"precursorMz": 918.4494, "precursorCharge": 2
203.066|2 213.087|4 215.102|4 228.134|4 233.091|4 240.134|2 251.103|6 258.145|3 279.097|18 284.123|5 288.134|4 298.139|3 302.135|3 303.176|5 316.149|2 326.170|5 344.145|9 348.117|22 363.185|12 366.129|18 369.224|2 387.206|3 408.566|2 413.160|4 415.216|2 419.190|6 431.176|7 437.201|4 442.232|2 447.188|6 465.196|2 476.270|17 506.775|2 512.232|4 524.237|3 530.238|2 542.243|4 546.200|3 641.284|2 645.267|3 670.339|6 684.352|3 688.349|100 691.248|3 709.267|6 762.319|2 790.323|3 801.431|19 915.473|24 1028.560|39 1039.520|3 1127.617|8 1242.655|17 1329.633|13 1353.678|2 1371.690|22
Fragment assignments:
363.185,y(3)
476.270,y(4)
688.349,y(6)
801.431,y(7)
915.473,y(8)
1028.560,y(9)
1127.617,y(10)
1242.655,y(11)
1371.690,y(12)
279.097,b(2)
366.129,b(3)
465.196,b(4)
709.267,b(6)
258.145,y(2)-18
670.339,y(6)-18
1353.678,y(12)-18
348.117,b(3)-18
447.188,b(4)-18
691.248,b(6)-18
790.323,b(7)-18
251.103,a(2)
437.201,a(4)
203.066,int DS
213.087,int PD
215.102,int DV
228.134,int LN
284.123,int DSV-18
298.139,int SVE-18
302.135,int DSV
316.149,int SVE
326.170,int IPD
344.145,int VED
431.176,int DSVE
542.243,int PDLSE
Sequence: YDSVEDVLNIPDLSEK - very high
PTMs: none | Chemical formula: C80H126N18O31 | Intensity explained: 84% | Source protein: Photosystem II extrinsic protein U (psbU, P74765) | Position in protein: 90-105

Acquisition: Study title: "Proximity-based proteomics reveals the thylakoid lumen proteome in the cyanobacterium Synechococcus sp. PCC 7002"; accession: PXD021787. The study's record names Synechococcus sp. and Picosynechococcus sp. PCC 7002. Conditions of this sample: strain: PCC 7002; material: cells; medium: A+ medium, 37 °C, continuous light; treatment: biotin-phenol 2.5 mM 30 min then H2O2 10 mM 1 min (APEX2 labelling); extract: streptavidin enrichment of biotinylated proteins, on-bead trypsin digest. Proteolysis: trypsin. Instrument = Q Exactive HF-X. Where isotope peaks gave a fragment's charge, it was converted to its singly charged m/z.